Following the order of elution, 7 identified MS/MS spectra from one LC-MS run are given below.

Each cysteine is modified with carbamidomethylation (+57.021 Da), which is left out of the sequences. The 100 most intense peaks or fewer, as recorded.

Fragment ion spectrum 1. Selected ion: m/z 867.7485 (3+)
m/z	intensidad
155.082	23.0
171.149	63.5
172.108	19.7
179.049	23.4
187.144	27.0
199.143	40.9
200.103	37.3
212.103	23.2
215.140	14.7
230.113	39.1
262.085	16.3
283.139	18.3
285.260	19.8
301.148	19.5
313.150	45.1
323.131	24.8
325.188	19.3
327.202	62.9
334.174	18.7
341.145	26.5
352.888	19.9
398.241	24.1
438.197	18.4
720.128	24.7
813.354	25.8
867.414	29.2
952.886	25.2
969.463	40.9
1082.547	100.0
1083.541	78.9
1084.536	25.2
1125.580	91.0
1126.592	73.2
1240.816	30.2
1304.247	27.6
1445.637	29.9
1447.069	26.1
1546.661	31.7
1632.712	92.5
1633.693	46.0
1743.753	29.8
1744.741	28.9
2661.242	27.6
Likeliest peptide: VVQATGATIQSTCSDIRPEHLGTC - 0.90
Formula: C106H177N33O39S2
Protein: T-complex protein 1 subunit eta (MMYC01_205392, A0A175W079)
Marked peaks: 171.149 -> a(2), 172.108 -> int QA-CO, 179.049 -> y(1), 187.144 -> int TI-CO, 199.143 -> b(2), 200.103 -> int QA, 212.103 -> int ATG-H2O, 215.140 -> int TI, 230.113 -> int ATG, 262.085 -> y(2)-H2O, 327.202 -> b(3), 398.241 -> b(4), 813.354 -> y(7), 969.463 -> y(8), 1082.547 -> y(9), 1083.541 -> y(9) M+1, 1084.536 -> y(9) M+2, 1632.712 -> y(14), 1743.753 -> y(15)-NH3

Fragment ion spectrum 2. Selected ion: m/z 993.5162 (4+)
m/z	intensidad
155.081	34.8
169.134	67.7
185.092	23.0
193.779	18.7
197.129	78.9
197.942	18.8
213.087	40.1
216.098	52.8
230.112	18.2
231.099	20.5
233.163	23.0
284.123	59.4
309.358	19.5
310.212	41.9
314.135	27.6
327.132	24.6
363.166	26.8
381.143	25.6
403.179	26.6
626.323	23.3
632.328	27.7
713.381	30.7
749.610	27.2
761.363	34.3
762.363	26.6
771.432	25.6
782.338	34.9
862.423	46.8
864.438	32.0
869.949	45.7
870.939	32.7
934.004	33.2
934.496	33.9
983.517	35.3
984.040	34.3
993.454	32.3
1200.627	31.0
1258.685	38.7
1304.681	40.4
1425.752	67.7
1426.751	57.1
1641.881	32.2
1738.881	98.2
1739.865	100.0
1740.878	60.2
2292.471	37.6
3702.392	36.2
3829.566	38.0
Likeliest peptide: ATETNSSPVLFTNVQTVVDVKPSEPAGPIKTEQEEVK via the M+2 peak - 0.85
Formula: C173H282N44O62
Protein: Next to BRCA1 gene 1 protein (MMYC01_202256, A0A175WAK3)
Marked peaks: 155.081 -> b(2)-H2O, 284.123 -> b(3)-H2O, 310.212 -> int PVL, 314.135 -> int PSE, 363.166 -> int FTN, 403.179 -> b(4), 632.328 -> y(5), 713.381 -> y(13)(2+), 761.363 -> y(6), 762.363 -> y(6) M+1, 862.423 -> y(7), 869.949 -> y(16)(2+), 934.004 -> y(17)(2+), 983.517 -> y(18)(2+), 1200.627 -> y(10), 1425.752 -> y(13), 1426.751 -> y(13) M+1, 1738.881 -> y(16)

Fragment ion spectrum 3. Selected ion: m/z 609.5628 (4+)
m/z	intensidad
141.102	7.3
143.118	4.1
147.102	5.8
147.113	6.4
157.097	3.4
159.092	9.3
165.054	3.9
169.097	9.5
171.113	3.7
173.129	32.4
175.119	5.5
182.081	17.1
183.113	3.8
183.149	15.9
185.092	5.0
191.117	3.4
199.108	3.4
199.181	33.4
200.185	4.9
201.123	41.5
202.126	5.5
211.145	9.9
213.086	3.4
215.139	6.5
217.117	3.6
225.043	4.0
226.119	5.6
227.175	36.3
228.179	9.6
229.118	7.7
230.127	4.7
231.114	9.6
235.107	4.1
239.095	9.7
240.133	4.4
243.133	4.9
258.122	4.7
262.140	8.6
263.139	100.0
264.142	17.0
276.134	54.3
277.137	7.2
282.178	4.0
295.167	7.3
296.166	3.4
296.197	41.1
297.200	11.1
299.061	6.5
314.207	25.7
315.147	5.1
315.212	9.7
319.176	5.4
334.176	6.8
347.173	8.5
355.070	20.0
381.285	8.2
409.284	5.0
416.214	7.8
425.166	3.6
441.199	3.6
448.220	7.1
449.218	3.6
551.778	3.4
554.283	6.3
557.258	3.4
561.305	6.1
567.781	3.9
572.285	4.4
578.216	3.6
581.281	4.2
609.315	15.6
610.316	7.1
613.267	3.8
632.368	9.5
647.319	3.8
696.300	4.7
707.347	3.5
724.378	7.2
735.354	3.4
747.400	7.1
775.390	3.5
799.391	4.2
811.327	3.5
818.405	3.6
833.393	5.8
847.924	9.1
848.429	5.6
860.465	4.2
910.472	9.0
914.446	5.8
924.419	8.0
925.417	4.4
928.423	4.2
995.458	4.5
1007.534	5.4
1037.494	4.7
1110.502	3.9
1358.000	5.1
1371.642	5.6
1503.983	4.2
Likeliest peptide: ILEESPAPLLDDATRHDLWDK via the M+1 peak - 0.90
Formula: C108H168N28O36
Protein: Methylcrotonoyl-CoA carboxylase subunit alpha, mitochondrial (MMYC01_203881, A0A175W7V7)
Marked peaks: 147.113 -> y(1), 159.092 -> immonium W, 199.181 -> a(2), 200.185 -> a(2) M+1, 227.175 -> b(2), 228.179 -> b(2) M+1, 262.140 -> y(2), 448.220 -> y(3), 554.283 -> b(5)-H2O, 561.305 -> y(4), 572.285 -> b(5), 609.315 -> parent(4+), 799.391 -> y(13)(2+), 847.924 -> y(14)(2+), 848.429 -> y(14)(2+) M+1, 1371.642 -> y(11)

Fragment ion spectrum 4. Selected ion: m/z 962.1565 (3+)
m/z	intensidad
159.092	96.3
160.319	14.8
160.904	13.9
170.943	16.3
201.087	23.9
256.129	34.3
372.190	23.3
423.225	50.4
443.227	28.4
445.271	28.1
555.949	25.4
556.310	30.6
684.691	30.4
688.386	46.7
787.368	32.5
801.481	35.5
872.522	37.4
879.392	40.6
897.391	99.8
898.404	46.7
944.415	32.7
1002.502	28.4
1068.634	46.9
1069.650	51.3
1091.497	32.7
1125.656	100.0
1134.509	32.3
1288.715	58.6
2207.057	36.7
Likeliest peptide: SGLPPLDDSGSQPASWYGPVALKDQAVK via the M+1 peak - 0.90
Formula: C129H199N33O42
Protein: Importin subunit beta-5 (MMYC01_201569, A0A175WBV6)
Marked peaks: 159.092 -> immonium W, 256.129 -> int PAS, 445.271 -> y(4), 688.386 -> y(6), 801.481 -> y(7), 872.522 -> y(8), 1068.634 -> y(10), 1125.656 -> y(11), 1288.715 -> y(12)

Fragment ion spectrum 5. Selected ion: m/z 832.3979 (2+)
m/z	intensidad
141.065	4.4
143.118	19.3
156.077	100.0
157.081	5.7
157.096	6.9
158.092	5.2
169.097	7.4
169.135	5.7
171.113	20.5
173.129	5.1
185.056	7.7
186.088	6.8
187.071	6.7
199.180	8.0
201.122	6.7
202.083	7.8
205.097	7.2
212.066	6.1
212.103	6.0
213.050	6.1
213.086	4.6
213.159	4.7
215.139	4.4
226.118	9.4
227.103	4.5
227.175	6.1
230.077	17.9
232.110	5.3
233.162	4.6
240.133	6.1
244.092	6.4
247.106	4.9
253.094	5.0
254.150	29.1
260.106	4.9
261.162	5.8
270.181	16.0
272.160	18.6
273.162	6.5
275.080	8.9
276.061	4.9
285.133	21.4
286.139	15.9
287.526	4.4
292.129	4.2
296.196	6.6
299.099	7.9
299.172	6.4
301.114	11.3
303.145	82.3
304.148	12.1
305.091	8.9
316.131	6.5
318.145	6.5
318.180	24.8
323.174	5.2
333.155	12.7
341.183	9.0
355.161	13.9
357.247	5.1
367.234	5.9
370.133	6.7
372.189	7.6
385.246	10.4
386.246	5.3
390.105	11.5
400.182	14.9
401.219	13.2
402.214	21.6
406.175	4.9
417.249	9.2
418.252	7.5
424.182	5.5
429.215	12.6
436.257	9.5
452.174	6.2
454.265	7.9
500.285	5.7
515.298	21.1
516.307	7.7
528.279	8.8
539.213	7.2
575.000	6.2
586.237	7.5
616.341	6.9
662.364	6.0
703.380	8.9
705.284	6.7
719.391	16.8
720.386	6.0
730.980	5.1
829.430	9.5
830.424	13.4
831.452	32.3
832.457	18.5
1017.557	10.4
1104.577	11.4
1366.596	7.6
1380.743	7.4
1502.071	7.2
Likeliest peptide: VADNCSGLQGFLVFH - 0.99
Formula: C74H110N20O22S
Protein: Tubulin alpha chain (MMYC01_202295, A0A175W8P0)
Marked peaks: 143.118 -> a(2), 156.077 -> y(1), 157.081 -> y(1) M+1, 171.113 -> b(2), 285.133 -> y(2)-H2O, 299.172 -> int GLQ, 301.114 -> int ADN, 303.145 -> y(2), 304.148 -> y(2) M+1, 305.091 -> int CSG, 318.180 -> int GFL, 333.155 -> int QGF, 372.189 -> a(4), 390.105 -> int DNC, 400.182 -> b(4), 402.214 -> y(3), 417.249 -> int GFLV, 515.298 -> y(4), 516.307 -> y(4) M+1, 662.364 -> y(5), 719.391 -> y(6), 830.424 -> y(7)-NH3, 1017.557 -> y(9), 1104.577 -> y(10)

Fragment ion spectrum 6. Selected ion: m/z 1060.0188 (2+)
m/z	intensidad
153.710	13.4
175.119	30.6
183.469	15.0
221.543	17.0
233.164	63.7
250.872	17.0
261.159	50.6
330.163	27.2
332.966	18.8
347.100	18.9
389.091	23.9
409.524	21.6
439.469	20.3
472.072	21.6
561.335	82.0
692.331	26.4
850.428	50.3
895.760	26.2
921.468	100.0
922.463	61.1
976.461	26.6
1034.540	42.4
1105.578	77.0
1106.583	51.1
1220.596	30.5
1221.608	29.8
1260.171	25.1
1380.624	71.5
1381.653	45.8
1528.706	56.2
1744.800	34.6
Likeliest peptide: IFLDTFCDAIASSDSLVSR via the M+2 peak - 0.99
Formula: C92H145N23O32S
Protein: Phenol 2-monooxygenase (MMYC01_205032, A0A175W2Y1)
Marked peaks: 175.119 -> y(1), 233.164 -> a(2), 261.159 -> b(2), 330.163 -> int LDT, 347.100 -> int CDA, 561.335 -> y(5), 850.428 -> y(8), 921.468 -> y(9), 1034.540 -> y(10), 1105.578 -> y(11), 1106.583 -> y(11) M+1, 1220.596 -> y(12), 1221.608 -> y(12) M+1, 1380.624 -> y(13)

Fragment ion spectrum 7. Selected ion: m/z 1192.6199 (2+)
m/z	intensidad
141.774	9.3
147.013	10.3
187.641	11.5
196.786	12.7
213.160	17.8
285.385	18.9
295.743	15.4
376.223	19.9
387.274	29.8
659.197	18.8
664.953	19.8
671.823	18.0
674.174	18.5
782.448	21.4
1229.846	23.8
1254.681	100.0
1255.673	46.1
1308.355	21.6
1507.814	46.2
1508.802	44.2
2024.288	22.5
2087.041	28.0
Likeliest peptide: VLYAWENPGVPVDEVVNDVLR via the M+1 peak - 0.90
Formula: C109H167N27O33
Protein: Heterokaryon incompatibility protein Het-C (MMYC01_201201, A0A175VRE9)
Marked peaks: 213.160 -> b(2), 376.223 -> b(3), 387.274 -> y(3), 1254.681 -> y(11), 1507.814 -> y(14)

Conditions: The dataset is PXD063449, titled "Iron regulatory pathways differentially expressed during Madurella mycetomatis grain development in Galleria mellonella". Organism: Madurella mycetomatis. Conditions of this sample: strain: MM55; material: mycelia; treatment: iron limitation; time: 7 days; medium: iron-deplete yeast nitrogen base with glucose and glutamine, pH 6.5; extract: SDS lysate, FASP tryptic digest. The proteins underwent trypsin digestion. MS/MS on Q Exactive, fragmentation by HCD.